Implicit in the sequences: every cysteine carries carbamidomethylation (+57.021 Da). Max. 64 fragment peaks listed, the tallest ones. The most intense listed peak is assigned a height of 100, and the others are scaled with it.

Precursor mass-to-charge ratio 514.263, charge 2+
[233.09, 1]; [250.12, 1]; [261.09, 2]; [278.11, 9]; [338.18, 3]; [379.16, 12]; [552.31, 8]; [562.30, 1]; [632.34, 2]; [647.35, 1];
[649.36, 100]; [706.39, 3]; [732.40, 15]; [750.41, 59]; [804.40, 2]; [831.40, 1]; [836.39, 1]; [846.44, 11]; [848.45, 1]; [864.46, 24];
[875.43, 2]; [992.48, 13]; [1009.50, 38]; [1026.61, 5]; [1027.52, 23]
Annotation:
y2	338.18
y3	552.31
y4	649.36
y5	750.41
y6	864.46
b2	278.11
b3	379.16
y4-17	632.34
y5-18	732.40
y6-18	846.44
b2-17	261.09
a2	250.12
precursor	1027.52
Call: YNTPK(hib)YR
Match confidence: 90%
Next best: none
Elemental formula: C47H70N12O14; Calculated monoisotopic mass: 1026.5134 Da; Explained intensity: 80%; From protein: Large ribosomal subunit protein uL18 (Rpl5, P47962); Organism: Mus musculus; Precursor neutral mass: 1026.511 Da; Order not shown by the fragments: Y6-R7

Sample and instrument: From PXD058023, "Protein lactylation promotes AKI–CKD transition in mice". The sample originates from Mus musculus. Sample conditions: material: kidney. Protease: trypsin. What were the spectra measured on? timsTOF Pro. Fragment m/z values are singly charged equivalents where a charge could be assigned, and as recorded otherwise.